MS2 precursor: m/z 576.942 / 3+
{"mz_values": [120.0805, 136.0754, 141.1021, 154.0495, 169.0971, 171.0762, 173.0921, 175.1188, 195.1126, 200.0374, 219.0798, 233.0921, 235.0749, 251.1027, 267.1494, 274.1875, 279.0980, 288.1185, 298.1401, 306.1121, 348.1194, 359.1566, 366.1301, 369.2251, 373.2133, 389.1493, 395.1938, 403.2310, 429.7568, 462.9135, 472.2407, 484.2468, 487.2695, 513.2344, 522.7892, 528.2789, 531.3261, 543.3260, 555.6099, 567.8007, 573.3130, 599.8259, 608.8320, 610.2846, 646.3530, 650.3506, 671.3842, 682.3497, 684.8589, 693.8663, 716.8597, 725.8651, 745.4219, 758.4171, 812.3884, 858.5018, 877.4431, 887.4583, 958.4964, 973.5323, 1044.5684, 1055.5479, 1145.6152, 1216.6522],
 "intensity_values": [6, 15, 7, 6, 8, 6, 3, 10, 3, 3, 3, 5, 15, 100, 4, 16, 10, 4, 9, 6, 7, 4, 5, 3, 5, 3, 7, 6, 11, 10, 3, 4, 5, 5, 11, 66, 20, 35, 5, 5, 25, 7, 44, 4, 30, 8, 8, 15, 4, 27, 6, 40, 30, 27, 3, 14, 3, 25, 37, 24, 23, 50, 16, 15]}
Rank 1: DYSM[+15.9949]ATADIVDKEVR, confident
Modifications: oxidation on M4; Calculated monoisotopic mass: 1727.8036 Da; Intensity explained: 63%; Bond coverage: 13 of 14; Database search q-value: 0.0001; Neutral mass: 1727.804 Da; Stretches of unproven order: D1-Y2
Annotation:
175.1188: y1
274.1875: y2
403.2310: y3
531.3261: y4
646.3530: y5
745.4219: y6
373.2133: y6 2+
858.5018: y7
429.7568: y7 2+
973.5323: y8
487.2695: y8 2+
1044.5684: y9
522.7892: y9 2+
1145.6152: y10
573.3130: y10 2+
1216.6522: y11
608.8320: y11 2+
682.3497: y12 2+
725.8651: y13 2+
484.2468: y13 3+
279.0980: b2
366.1301: b3
599.8259: y11-H2O 2+
650.3506: y12-CH4SO 2+
693.8663: y13-CH4SO 2+
716.8597: y13-H2O 2+
348.1194: b3-H2O
251.1027: a2
555.6099: p-CH4SO 3+
173.0921: internal-AT
219.0798: internal-M[+15.9949]A
235.0749: internal-SM[+15.9949]
288.1185: internal-TAD
306.1121: internal-SM[+15.9949]A
359.1566: internal-ATAD
472.2407: internal-VDKE
136.0754: imm. Y

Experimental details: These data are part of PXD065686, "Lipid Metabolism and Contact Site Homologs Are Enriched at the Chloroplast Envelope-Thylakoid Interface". The sample originates from Lathyrus oleraceus. Pea chloroplasts were lysed, and membranes were separated on discontinuous then continuous sucrose gradients. Fractions were TCA-precipitated, gel-loaded and digested in-gel with trypsin. Peptides were run by nano-LC-MS/MS on a CSH C18 column with an Orbitrap Eclipse and searched with Mascot. Sample details: material: chloroplast membrane fraction; extract: sucrose gradient membrane fraction, in-gel tryptic digest. Digestion: trypsin. What were the spectra measured on? Orbitrap Eclipse.